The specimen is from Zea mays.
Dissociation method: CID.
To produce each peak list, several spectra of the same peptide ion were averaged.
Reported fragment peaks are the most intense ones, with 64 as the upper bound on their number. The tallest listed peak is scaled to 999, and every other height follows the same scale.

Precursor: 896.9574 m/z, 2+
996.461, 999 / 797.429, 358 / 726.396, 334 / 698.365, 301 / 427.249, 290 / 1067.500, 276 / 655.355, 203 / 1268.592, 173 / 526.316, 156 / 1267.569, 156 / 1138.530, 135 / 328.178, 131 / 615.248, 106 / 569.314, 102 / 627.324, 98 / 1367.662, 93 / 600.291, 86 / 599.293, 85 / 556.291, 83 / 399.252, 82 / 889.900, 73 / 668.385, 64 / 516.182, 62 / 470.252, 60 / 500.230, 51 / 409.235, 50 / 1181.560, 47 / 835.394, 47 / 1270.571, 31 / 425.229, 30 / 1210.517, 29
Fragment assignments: 328.178 (b3), 399.252 (a4), 409.235 (b4-H2O), 427.249 (b4), 526.316 (b5), 655.355 (b6), 726.396 (b7), 797.429 (b8), 996.461 (y10), 1067.500 (y11), 1138.530 (y12), 1267.569 (y13), 1268.592 (y13 iso1)
ID: EVVVVEAAPSFGTGTSSR (confidence 0.90)
Calculated monoisotopic mass: 1791.9003 Da | Explained intensity: 70%